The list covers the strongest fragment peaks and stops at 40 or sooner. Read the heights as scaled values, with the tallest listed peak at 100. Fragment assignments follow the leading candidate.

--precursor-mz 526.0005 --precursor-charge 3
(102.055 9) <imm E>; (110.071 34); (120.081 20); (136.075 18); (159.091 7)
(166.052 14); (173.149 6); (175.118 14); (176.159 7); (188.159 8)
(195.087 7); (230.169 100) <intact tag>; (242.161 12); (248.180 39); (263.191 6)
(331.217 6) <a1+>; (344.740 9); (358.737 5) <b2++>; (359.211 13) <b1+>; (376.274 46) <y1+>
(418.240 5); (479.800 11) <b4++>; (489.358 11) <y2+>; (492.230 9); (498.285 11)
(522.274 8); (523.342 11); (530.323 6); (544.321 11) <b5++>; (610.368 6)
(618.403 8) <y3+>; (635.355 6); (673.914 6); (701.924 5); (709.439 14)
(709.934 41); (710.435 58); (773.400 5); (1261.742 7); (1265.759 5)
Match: [TMT6plex]-EK[TMT6plex]LEELK[TMT6plex] (strong)
Mods: a TMT 6/10/11-plex tag on the N-terminus, a TMT 6/10/11-plex tag on K2 and a TMT 6/10/11-plex tag on K7 | Calculated monoisotopic mass: 1574.9852 Da | Backbone bonds with an ion: 5 of 6

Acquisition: organism=Mus musculus. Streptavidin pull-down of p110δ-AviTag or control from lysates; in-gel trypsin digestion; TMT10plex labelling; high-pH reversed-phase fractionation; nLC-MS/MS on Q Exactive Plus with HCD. Recorded for this sample: material: CD4+ T cell blasts; extract: streptavidin affinity purification; mixed: p110δ-AviTag vs control pull-down, unstimulated vs TCR-stimulated. Protein digestion was performed with trypsin. The spectra come from Q Exactive Plus, and fragmentation was by HCD.